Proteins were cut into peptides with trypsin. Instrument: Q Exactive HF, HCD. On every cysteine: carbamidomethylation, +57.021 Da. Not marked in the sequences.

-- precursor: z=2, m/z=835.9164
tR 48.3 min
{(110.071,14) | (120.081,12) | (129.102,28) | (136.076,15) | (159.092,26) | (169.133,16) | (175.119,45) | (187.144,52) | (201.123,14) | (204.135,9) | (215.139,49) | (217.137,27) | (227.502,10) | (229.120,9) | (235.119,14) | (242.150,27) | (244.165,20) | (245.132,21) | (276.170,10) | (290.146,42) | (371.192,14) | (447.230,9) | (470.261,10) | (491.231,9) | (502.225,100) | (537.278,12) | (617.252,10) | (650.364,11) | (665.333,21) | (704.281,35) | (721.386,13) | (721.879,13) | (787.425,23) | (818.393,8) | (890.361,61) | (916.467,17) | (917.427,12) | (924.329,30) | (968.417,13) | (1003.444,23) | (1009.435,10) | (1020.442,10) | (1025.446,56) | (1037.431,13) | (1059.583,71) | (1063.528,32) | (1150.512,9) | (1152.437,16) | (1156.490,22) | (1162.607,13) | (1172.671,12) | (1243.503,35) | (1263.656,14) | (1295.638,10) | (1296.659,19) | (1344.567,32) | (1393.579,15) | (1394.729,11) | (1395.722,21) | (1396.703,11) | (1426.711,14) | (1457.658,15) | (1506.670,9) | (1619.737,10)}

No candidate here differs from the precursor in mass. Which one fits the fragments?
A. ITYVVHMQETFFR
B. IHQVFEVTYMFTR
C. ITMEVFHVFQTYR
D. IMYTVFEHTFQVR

D; IMYTVFEHTFQVR.

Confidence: 0.99
Matched peaks:
y1+	175.119
y8+	1063.528
a2+	217.137
y6+	787.425
b2+	245.132
y7+	916.467
imm(Y)	136.076
y10+	1263.656
imm(H)	110.071
y11+	1426.711
y9+	1162.607
imm(F)	120.081
y5+	650.364
b4-H2O+	491.231
Looks chimeric with: TILTSMGMGDAFSQGR (2+, m/z 836.39): b2+ 215.139, y4+ 447.230, y6+ 665.333, y10+ 1025.446, y11+ 1156.490, y13+ 1344.567, y14+ 1457.658